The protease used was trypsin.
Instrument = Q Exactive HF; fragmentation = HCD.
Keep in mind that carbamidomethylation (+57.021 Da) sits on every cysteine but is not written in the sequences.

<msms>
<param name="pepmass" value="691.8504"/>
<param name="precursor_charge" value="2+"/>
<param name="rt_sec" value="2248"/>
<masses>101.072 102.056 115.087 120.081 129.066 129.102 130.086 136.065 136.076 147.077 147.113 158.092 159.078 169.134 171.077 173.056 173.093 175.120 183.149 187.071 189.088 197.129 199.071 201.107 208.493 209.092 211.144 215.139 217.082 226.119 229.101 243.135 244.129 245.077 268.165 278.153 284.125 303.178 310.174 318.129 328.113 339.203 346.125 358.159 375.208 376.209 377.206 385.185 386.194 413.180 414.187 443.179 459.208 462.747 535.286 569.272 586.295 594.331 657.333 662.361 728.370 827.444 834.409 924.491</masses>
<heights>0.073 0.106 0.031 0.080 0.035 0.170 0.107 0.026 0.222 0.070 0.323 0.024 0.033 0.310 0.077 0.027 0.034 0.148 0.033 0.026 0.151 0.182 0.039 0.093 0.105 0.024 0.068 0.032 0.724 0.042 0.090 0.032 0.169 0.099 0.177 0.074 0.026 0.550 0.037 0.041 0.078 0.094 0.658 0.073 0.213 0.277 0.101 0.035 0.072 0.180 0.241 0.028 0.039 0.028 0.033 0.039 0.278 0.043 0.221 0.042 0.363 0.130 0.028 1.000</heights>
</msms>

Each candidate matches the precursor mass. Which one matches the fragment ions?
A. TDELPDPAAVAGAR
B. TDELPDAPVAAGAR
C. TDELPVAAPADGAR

C, peptide TDELPVAAPADGAR.

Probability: 99%
Assigned peaks: 101.07 is int GA-CO; 102.06 is Imm-E; 129.07 is int GA; 158.09 is y1-NH3+; 159.08 is int AD-CO; 169.13 is int PV-CO; 173.06 is int DG; 175.12 is y1+; 183.15 is int LP-CO; 187.07 is int AD; 189.09 is a2+; 197.13 is int PV; 199.07 is b2-H2O+; 211.14 is int LP; 215.14 is int EL-CO; 217.08 is b2+; 243.14 is int EL; 245.08 is int DE; 268.17 is int PVA; 284.13 is int PAD; 303.18 is y3+; 318.13 is a3+; 328.11 is b3-H2O+; 339.20 is int PVAA; 346.13 is b3+; 358.16 is int DEL; 459.21 is b4+; 462.75 is y10++; 569.27 is y6-NH3+; 586.30 is y6+; 657.33 is y7+; 728.37 is y8+; 827.44 is y9+; 924.49 is y10+